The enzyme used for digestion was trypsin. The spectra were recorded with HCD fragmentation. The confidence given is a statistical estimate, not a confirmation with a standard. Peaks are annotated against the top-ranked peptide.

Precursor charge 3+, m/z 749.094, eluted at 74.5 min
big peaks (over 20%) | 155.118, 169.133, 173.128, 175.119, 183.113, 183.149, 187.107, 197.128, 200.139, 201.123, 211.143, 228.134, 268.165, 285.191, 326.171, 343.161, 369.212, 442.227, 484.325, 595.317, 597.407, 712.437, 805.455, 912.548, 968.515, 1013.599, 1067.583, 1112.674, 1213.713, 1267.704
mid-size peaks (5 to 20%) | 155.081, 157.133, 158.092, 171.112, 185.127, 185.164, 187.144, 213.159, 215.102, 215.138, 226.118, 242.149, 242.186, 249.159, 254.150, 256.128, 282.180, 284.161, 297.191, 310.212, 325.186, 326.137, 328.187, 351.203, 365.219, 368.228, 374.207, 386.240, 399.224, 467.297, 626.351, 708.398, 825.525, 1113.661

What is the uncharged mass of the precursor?
The m/z less the proton mass (1.00728), all multiplied by 3, is 2244.260 Da.

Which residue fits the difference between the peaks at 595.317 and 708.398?
It works out to 113.081, which fits leucine or isoleucine (L/I) (residue mass 113.084).

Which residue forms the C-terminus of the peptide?
Arginine, symbol R.

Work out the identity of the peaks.
y1-NH3	158.092
y1	175.119
a2	200.139
int(AGP)	226.118
b2	228.134
int(LAG)	242.149
int(GPV)	254.150
int(AGPV)	325.186
b3-NH3	326.137
int(IDV)	328.187
b3	343.161
int(YPL)	374.207
int(DVLA)	399.224
b4	442.227
y5	595.317
b6	626.351
y6	708.398
y7	805.455
y8	968.515
y9	1067.583
y11	1267.704

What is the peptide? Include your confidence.
NIDVLAGPVVSLVYPLYASVR, probability 99%

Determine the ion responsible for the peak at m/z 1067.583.
The annotation at m/z 1067.583 is y9, which stands for the last 9 residues (VYPLYASVR), charge 1+.

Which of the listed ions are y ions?
y1, y5, y6, y7, y8, y9 and y11.

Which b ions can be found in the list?
b2, b3, b4 and b6.